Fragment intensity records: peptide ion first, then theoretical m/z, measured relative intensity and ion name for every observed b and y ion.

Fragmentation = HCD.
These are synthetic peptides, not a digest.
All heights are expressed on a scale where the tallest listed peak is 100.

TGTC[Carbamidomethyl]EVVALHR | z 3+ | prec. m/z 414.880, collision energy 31
156.593	4	y2^2+
159.076	15	b2
175.119	33	y1
213.135	5	y3^2+
248.653	7	y4^2+
260.124	4	b3
298.187	4	y5^2+
312.178	31	y2
347.722	1	y6^2+
412.243	1	y7^2+
420.155	4	b4
425.262	37	y3
492.258	5	y8^2+
496.299	100	y4
542.782	1	y9^2+
549.197	11	b5
571.293	1	y10^2+
595.367	57	y5
648.266	6	b6
694.436	22	y6
747.334	1	b7
823.478	15	y7
983.509	3	y8

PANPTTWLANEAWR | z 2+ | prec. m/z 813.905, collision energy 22
169.097	22	b2
175.119	20	y1
283.140	100	b3
481.241	8	b5
582.288	22	b6
672.838	29	y11^2+
675.321	12	y5
729.860	52	y12^2+
746.358	33	y6
765.378	15	y13^2+
768.367	16	b7
859.442	35	y7
881.452	19	b8
952.489	11	b9
1045.521	47	y8
1146.569	18	y9
1344.670	91	y11
1458.712	12	y12

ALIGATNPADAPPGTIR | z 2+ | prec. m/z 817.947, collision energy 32
175.119	4	y1
185.128	12	b2
288.203	2	y2
298.213	4	b3
355.234	5	b4
389.251	1	y3
426.271	4	b5
446.272	2	y4
497.769	10	y10^2+
527.319	3	b6
543.325	8	y5
554.791	1	y11^2+
640.378	55	y6
711.415	59	y7
725.886	2	y15^2+
826.442	13	y8
897.479	9	y9
994.532	100	y10
1108.575	24	y11
1209.622	22	y12
1280.659	5	y13
1337.681	15	y14
1450.765	2	y15

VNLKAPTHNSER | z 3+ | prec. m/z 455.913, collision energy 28
175.119	11	y1
214.119	71	b2
304.162	2	y2
312.197	2	b6^2+
321.651	32	y5^2+
327.203	9	b3
362.721	1	b7^2+
372.175	6	y6^2+
391.194	16	y3
420.702	58	y7^2+
431.251	9	b8^2+
488.272	6	b9^2+
505.237	58	y4
520.268	96	y9^2+
526.335	9	b5
531.788	1	b10^2+
576.810	100	y10^2+
596.309	3	b11^2+
633.831	62	y11^2+
642.295	15	y5
724.435	8	b7
743.343	7	y6
840.396	57	y7
861.494	1	b8
911.433	26	y8
1039.528	3	y9